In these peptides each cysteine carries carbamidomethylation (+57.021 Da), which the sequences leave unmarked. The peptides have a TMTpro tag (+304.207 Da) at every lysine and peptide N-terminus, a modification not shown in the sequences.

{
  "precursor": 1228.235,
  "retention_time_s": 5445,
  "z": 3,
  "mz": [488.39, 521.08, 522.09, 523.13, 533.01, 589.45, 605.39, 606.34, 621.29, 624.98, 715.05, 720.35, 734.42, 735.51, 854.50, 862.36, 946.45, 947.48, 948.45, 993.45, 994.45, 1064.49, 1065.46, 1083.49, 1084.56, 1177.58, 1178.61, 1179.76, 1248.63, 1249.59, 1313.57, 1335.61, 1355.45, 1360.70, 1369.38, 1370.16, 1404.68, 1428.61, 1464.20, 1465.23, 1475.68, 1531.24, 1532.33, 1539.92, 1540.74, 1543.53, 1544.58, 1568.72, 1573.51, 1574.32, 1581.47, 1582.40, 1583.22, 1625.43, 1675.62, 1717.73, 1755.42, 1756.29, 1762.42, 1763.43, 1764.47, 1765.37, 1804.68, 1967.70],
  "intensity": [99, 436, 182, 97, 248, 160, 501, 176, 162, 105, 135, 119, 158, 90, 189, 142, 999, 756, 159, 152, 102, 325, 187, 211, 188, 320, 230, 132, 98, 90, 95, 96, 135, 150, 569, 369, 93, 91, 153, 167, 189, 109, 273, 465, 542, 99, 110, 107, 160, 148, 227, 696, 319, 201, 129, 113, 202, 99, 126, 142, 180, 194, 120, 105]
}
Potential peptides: {"SNDGTTLAIASSYMYEMDDTEHPEDGIFIR": "very likely, 90%"}
Modified residues: only the fixed ones
Formula: C152[13C]7H241N37[15N]2O57S2
Monoisotopic mass: 3681.6775 Da
Backbone bonds with an ion: 13 of 29
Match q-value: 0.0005
Species: Homo sapiens
Residues whose order the peaks leave open: S1-D3, G4-L7, S12-M17, T20-E21, P23-E24, G26-R30
Peak identities:
  589.45 b9++
  605.39 y5+
  606.34 y5+ iso1
  621.29 b3+
  624.98 b10++
  715.05 y12++
  720.35 y6+
  862.36 b6-H2O+
  946.45 y8+
  947.48 y8+ iso1
  993.45 b7+
  994.45 b7+ iso1
  1064.49 b8+
  1083.49 y9+
  1177.58 b9+
  1178.61 b9+ iso1
  1248.63 b10+
  1249.59 b10+ iso1
  1313.57 y11+
  1335.61 b11+
  1369.38 b22++
  1404.68 b12-H2O+
  1428.61 y12+
  1539.92 b25++
  1543.53 y13+
  1544.58 y13+ iso1

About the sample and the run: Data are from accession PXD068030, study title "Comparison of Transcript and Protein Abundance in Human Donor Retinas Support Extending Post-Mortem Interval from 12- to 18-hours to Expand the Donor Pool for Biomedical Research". The sample derives from Homo sapiens. Digestion was done with trypsin. Mass spectrometer: Orbitrap Eclipse. Fragmentation method: CID. MS2 resolution: low (0.5 m/z tolerance).